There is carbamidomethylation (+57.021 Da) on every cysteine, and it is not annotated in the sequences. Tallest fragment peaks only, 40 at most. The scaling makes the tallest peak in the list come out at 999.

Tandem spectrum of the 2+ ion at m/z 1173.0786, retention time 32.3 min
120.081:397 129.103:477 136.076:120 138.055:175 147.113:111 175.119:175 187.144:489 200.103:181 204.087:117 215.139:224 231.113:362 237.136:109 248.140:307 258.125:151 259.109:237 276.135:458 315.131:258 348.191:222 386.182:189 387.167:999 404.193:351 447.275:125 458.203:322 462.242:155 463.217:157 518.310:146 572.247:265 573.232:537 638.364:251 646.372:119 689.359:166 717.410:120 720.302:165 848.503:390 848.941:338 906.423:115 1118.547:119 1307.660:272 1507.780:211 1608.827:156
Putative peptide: QFQADFTSLSDQEPLHVAQAL
Conf.: high, 90%
Modified residues: none; Molecular formula: C104H157N27O35; Calculated mass: 2344.1335 Da; Error: +3.9 ppm; Bonds covered: 7 of 20; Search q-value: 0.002; From protein: Plasminogen activator inhibitor 1 (SERPINE1, P05121)
Peak assignments:
120.081 397 imm F
129.103 477 unknown
136.076 120 unknown
138.055 175 unknown
147.113 111 unknown
175.119 175 unknown
187.144 489 unknown
200.103 181 int(QA)
204.087 117 unknown
215.139 224 unknown
231.113 362 unknown
237.136 109 int(HV)
248.140 307 a2
258.125 151 b2-H2O
259.109 237 b2-NH3
276.135 458 b2
315.131 258 int(QAD)
348.191 222 unknown
386.182 189 b3-H2O
387.167 999 b3-NH3
404.193 351 b3
447.275 125 int(PLHV)
458.203 322 b4-NH3
462.242 155 unknown
463.217 157 unknown
518.310 146 int(PLHVA)
572.247 265 b5-H2O
573.232 537 b5-NH3
638.364 251 y6
646.372 119 int(PLHVAQ)
689.359 166 unknown
717.410 120 unknown
720.302 165 b6-NH3
848.503 390 y8
848.941 338 unknown
906.423 115 unknown
1118.547 119 unknown
1307.660 272 y12
1507.780 211 y14
1608.827 156 y15

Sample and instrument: Organism(s): Homo sapiens. Conditions of this sample: strain: Panc-1; material: pancreatic ductal adenocarcinoma cells; treatment: pull-down with bait Flag-PAI-1; extract: anti-Flag immunoprecipitate. The digesting enzyme was trypsin. Mass spectrometer: Q Exactive Plus. Fragmentation method: HCD.